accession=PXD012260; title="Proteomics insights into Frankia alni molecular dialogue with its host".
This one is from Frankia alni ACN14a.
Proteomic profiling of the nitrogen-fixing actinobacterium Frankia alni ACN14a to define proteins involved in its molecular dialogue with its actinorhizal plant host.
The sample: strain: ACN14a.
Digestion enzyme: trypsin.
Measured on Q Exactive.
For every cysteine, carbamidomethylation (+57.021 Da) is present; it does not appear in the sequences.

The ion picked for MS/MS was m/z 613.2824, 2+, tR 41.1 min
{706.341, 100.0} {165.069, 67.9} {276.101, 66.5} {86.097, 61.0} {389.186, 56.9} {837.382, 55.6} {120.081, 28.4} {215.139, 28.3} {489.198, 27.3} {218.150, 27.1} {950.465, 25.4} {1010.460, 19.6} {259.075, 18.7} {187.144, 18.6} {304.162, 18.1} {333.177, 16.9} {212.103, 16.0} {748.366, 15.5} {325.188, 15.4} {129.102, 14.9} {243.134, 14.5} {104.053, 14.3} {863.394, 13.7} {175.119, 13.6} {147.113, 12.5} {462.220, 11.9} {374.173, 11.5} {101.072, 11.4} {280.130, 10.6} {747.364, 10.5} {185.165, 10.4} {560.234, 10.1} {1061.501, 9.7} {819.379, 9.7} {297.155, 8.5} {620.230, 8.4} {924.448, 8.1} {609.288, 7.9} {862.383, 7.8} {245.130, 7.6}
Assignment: M[Oxidation]QIMPFEDAK
ID confidence: 0.99
PTMs: oxidation on M1
Chemical formula: C53H84N12O17S2
Precursor error: -1.3 ppm
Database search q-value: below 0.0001
Protein: Catalase (katA, Q0RKZ4)
Organism: Frankia alni
Precursor neutral mass: 1224.550 Da
Fragment matches: {"86.097": "immonium L/I", "101.072": "immonium Q", "104.053": "immonium M", "120.081": "immonium F", "129.102": "y1-H2O", "147.113": "y1", "212.103": "b2-CH4SO", "218.150": "y2", "245.130": "int(IM)", "259.075": "b2-NH3", "276.101": "b2", "325.188": "b3-CH4SO", "333.177": "y3", "374.173": "int(PFE)", "389.186": "b3", "462.220": "y4", "489.198": "int(PFED)", "560.234": "int(PFEDA)", "609.288": "y5", "706.341": "y6", "819.379": "y7-H2O", "837.382": "y7", "950.465": "y8", "1061.501": "y9-NH3"}